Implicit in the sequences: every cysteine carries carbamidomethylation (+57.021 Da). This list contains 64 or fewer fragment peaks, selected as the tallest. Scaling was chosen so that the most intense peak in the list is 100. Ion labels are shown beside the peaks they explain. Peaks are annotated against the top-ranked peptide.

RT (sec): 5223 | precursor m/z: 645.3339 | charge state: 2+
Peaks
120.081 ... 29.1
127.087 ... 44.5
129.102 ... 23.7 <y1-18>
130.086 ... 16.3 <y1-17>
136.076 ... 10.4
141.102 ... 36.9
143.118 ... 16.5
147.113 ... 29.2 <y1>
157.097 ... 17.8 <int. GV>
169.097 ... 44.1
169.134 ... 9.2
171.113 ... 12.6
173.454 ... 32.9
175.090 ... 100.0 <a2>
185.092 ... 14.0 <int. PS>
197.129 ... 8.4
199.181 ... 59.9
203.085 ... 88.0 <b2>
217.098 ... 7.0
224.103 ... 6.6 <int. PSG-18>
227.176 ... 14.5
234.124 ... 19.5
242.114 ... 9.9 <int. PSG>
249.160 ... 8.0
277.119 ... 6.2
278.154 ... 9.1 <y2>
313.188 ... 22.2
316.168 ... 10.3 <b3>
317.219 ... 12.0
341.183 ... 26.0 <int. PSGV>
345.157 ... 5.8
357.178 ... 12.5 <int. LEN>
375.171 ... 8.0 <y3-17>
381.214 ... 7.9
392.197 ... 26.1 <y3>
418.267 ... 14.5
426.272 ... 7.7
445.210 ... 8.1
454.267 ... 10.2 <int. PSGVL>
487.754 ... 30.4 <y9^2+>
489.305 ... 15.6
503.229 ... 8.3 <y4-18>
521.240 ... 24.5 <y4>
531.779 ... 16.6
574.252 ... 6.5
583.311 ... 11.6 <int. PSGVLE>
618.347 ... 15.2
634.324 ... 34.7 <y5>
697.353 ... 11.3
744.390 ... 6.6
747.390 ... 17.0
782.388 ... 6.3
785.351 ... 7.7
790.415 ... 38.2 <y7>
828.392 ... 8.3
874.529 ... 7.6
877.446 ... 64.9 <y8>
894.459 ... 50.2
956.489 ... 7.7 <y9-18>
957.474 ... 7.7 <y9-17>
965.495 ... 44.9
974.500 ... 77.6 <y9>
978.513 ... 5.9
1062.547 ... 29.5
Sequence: AMLPSGVLENMK
How sure: 99%
PTMs: none | Molecular formula: C55H96N14O17S2 | Precursor mass error: +1.0 ppm | Explained intensity: 51% | Bonds covered: 9 of 11 | From protein: Cell division topological specificity factor (minE, Q8RGV0) | Order taken from the database: A1-M2, G6-V7
Likely co-fragmented peptide: IIPAFEEATGIK, 2+, precursor 644.86. Ions: 227.176 is b2 | 317.219 is y3 | 418.267 is y4 | 489.305 is y5 | 618.347 is y6 | 747.390 is y7 | 894.459 is y8 | 965.495 is y9 | 1062.547 is y10

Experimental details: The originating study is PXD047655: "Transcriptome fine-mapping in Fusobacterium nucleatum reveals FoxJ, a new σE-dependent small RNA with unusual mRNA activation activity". The specimen is from Fusobacterium nucleatum subsp. nucleatum ATCC 23726. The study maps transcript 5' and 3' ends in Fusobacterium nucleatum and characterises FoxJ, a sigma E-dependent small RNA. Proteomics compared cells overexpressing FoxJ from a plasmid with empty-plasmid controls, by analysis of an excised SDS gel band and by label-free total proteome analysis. Sample conditions: strain: ATCC 23726; material: cells; genome: NZ_CP028109.1. Protease for the digest: trypsin. Instrument: Orbitrap Fusion, HCD.